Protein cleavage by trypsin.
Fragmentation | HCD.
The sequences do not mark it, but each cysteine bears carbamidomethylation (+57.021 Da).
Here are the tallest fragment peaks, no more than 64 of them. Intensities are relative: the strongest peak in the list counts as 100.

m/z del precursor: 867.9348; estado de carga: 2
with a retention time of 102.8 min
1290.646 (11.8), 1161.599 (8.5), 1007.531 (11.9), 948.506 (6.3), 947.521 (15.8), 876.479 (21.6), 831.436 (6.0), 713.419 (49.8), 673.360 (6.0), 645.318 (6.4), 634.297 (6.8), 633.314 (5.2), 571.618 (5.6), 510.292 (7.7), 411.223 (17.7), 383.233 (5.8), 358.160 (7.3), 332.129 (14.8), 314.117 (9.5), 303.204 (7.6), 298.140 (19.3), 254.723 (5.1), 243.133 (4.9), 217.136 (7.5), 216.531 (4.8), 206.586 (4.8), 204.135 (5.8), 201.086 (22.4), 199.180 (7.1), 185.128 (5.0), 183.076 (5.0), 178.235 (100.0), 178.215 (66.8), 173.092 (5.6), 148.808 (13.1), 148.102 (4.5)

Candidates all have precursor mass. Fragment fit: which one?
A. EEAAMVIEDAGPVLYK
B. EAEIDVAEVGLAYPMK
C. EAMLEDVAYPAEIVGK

Option: C; peptide: EAMLEDVAYPAEIVGK. Matched b and y ions per candidate: 0 for A, 2 for B and 9 for C.

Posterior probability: 0.99
Marked peaks: [(173.092, "a2"), (183.076, "b2-H2O"), (201.086, "b2"), (204.135, "y2"), (298.140, "internal-PAE"), (303.204, "y3"), (314.117, "b3-H2O"), (332.129, "b3"), (358.160, "internal-LED"), (411.223, "internal-PAEI"), (510.292, "internal-PAEIV"), (713.419, "y7"), (876.479, "y8"), (947.521, "y9"), (1161.599, "y11"), (1290.646, "y12")]